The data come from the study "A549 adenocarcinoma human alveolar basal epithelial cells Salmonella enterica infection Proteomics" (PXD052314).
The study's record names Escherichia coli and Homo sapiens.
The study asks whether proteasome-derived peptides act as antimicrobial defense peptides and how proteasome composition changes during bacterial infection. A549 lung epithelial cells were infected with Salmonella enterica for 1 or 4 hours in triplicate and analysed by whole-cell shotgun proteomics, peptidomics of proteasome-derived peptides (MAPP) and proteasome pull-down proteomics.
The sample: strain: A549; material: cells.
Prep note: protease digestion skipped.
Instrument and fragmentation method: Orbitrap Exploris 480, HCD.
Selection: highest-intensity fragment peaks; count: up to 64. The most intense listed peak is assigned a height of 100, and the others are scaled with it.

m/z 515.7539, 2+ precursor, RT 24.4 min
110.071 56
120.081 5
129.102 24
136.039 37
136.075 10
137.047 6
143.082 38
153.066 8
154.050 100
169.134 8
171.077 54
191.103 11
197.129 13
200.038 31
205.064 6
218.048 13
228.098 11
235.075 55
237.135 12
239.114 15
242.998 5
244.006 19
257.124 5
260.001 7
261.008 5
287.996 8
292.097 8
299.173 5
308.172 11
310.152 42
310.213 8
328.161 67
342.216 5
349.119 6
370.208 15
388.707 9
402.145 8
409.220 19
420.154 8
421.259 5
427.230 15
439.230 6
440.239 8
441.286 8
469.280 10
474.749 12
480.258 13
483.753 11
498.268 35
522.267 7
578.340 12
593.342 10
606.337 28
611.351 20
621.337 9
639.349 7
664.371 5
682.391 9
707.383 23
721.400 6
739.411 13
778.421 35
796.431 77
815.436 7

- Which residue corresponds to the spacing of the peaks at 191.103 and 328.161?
  Difference 137.058, in line with histidine (H) (residue mass 137.059).

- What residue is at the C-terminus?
  That is alanine (A).

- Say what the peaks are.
  191.103 is y2 +TA; 328.161 is y3 +H; 427.230 is y4 +V; 498.268 is y5 +A; 611.351 is y6 +I; 682.391 is y7 +A; 739.411 is y8 +G; 370.208 is y8 2+; 796.431 is y9 +G; 235.075 is b2 +SM(ox); 292.097 is b3 +G; 349.119 is b4 +G; 420.154 is b5 +A; 310.152 is y3-H2O; 409.220 is y4-H2O; 480.258 is y5-H2O; 593.342 is y6-H2O; 664.371 is y7-H2O; 721.400 is y8-H2O; 778.421 is y9-H2O; 171.077 is b2-CH4SO; 228.098 is b3-CH4SO; 402.145 is b5-H2O; 639.349 is b8-CH4SO; 483.753 is precursor-CH4SO 2+; 205.064 is internal M(ox)G; 237.135 is internal VH; 239.114 is internal HT; 299.173 is internal GGAI; 308.172 is internal AVH; 421.259 is internal IAVH; 110.071 is Imm-H

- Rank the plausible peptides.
  SM(ox)GGAIAVHTA
Estimated probability: 0.99

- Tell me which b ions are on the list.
  b2, b3, b4 and b5.

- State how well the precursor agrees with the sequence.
  Theory gives m/z 515.7529; the error is then +1.9 ppm.

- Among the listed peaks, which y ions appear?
  y2, y3, y4, y5, y6, y7, y8 and y9.

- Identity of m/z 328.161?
  The signal at m/z 328.161 is annotated y3: the last 3 residues (HTA), charge 1+.